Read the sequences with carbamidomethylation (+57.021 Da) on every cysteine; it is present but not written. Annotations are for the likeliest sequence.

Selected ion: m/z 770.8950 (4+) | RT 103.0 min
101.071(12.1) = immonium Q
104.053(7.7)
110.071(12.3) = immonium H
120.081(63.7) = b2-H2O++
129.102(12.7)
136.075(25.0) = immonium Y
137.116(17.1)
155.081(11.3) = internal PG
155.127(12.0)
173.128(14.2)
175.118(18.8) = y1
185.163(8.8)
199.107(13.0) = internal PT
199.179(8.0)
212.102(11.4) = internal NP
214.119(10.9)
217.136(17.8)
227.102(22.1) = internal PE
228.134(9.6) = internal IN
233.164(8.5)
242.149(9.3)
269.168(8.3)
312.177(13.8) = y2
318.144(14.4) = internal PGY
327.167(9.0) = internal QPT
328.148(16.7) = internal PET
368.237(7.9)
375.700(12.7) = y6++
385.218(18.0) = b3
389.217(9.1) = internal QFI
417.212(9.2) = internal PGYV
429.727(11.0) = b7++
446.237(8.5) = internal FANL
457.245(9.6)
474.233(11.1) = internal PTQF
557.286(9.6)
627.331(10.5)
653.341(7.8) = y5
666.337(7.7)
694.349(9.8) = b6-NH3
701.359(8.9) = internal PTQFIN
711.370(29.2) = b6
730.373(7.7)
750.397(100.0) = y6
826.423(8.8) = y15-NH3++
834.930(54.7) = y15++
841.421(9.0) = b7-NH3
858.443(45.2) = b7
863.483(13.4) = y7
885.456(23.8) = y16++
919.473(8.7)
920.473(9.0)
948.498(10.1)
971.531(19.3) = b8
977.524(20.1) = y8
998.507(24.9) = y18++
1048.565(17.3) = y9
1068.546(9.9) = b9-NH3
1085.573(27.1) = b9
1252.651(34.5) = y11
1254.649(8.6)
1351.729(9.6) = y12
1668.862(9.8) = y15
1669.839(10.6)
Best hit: KQQPTQFINPETPGYVGFANLPNQVHR
Posterior probability: 99%
Modifications: none
Share of listed intensity explained: 78%
Cleavages seen: 16 of 26
From protein: Septin-2 (SEPTIN2, Q15019)
Organism: Homo sapiens
Precursor neutral mass: 3079.551 Da
Order not fixed by the main ion series: K1-Q3, P4-Q6, P10-E11, P13-Y15, G17-F18, N23-V25

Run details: Species: Homo sapiens. Sample details: material: cultured cells; method: SILAC triplex (light, medium, heavy), Q Exactive HCD DDA; mixed cell types: embryonic stem cells, embryonic stem cell-derived MSC, bone marrow-derived MSC; extract: nuclear protein fraction; fraction: 12. Frag. method: HCD.